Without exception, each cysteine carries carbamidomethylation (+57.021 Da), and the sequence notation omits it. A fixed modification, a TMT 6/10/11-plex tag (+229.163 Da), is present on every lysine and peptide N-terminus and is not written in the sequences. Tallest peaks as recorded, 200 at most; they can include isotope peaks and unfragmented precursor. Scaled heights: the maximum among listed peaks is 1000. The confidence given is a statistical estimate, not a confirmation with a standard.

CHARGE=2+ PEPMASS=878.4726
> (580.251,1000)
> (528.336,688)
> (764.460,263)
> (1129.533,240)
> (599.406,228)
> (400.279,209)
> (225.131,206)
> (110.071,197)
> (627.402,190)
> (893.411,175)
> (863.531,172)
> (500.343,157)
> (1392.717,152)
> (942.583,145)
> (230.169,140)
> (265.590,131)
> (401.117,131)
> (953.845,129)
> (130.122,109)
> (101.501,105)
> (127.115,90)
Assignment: GLQVHVVVDACSSR [90%]
Elemental formula: C71[13C]4H127N22[15N]O23S
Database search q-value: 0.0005
Neutral mass: 1754.931 Da
Peak annotations:
- y5, 580.251
- y8, 893.411
- y10, 1129.533
- b2, 400.279
- b3, 528.336
- b4, 627.402
- b5, 764.460
- b6, 863.531
- a3, 500.343
- a4, 599.406
- H immonium, 110.071
- intact tag, 230.169

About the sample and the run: The biological source of the sample is Homo sapiens. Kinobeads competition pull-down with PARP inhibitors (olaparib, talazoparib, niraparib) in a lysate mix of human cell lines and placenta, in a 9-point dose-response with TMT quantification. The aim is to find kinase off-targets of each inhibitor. Conditions of this sample: material: lysate mix of HEK293, K-562, HepG2 cells and placenta; method: kinobeads pull-down, TMT labelled. Enzyme used for proteolysis: trypsin.